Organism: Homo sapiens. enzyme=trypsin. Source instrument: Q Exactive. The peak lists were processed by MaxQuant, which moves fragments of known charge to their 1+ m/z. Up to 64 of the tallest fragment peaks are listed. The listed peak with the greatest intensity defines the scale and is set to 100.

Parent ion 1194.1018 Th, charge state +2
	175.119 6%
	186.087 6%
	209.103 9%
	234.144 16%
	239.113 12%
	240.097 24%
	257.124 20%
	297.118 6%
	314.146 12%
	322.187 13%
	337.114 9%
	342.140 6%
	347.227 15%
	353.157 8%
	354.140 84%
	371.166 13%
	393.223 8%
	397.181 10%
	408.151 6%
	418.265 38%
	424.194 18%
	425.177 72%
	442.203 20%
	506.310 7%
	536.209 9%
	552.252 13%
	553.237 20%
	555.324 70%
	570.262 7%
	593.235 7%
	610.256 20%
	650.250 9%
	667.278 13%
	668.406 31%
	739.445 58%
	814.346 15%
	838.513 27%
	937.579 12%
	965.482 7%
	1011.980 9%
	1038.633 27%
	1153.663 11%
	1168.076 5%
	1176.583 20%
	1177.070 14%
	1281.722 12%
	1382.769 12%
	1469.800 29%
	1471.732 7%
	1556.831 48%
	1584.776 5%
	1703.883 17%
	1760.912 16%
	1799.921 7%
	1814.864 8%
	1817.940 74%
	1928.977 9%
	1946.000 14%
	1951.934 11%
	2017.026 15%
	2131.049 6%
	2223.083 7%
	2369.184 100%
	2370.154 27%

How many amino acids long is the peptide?
The peptide is 23 residues long.

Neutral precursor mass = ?
It comes to 2386.189 Da, via (m/z − 1.00728) × 2.

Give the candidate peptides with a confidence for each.
QQNAQGGFSSTQDTVVALHALSK
ID confidence: secure, 99%

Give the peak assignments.
186.087 = internal-NA, 209.103 = internal-HA, 234.144 = y2, 239.113 = b2-H2O, 240.097 = b2-NH3, 257.124 = b2, 314.146 = internal-QNA, 322.187 = internal-ALH, 347.227 = y3, 353.157 = b3-H2O, 354.140 = b3-NH3, 371.166 = b3, 393.223 = internal-ALHA, 418.265 = y4, 424.194 = b4-H2O, 425.177 = b4-NH3, 442.203 = b4, 552.252 = b5-H2O, 553.237 = b5-NH3, 555.324 = y5, 570.262 = b5, 610.256 = b6-NH3, 667.278 = b7-NH3, 668.406 = y6, 739.445 = y7, 814.346 = b8-NH3, 838.513 = y8, 937.579 = y9, 1011.980 = b20-H2O(2+), 1038.633 = y10, 1153.663 = y11, 1281.722 = y12, 1382.769 = y13, 1469.800 = y14, 1556.831 = y15, 1703.883 = y16, 1760.912 = y17, 1799.921 = y18-H2O, 1814.864 = b18-H2O, 1817.940 = y18, 1928.977 = y19-NH3, 1946.000 = y19, 1951.934 = b19-H2O, 2017.026 = y20, 2131.049 = y21, 2223.083 = b22-H2O